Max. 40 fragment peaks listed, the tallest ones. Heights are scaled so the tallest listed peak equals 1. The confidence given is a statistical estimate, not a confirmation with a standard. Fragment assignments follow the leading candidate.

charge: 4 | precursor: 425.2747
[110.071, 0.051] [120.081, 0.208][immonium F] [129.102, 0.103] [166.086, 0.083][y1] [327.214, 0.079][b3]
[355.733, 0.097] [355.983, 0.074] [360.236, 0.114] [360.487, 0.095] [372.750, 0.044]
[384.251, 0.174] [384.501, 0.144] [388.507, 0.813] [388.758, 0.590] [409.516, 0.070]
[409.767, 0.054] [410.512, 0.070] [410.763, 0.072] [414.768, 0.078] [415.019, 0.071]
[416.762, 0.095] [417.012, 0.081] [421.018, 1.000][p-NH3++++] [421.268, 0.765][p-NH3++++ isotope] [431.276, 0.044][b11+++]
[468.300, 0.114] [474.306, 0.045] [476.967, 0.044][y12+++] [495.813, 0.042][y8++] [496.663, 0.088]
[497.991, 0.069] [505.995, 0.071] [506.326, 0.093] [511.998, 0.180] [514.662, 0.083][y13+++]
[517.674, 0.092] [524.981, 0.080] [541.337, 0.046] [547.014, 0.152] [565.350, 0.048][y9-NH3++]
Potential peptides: {"RLGPKRASRIRKLF": "90%"}
Mods: none
Monoisotopic mass: 1697.0689 Da
Precursor mass error: +0.5 ppm
Intensity explained: 38%
Backbone bonds with an ion: 6 of 13
Neutral mass: 1697.070 Da

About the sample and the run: The sample material stems from Homo sapiens. Sample conditions: material: brain tumor tissue; clinical group: medulloblastoma; extract: HLA class II immunoprecipitation (Tü39 and L243). The peptides went into the measurement without being digested by a protease. For these measurements the instrument was Orbitrap Fusion Lumos and fragmentation was done by HCD.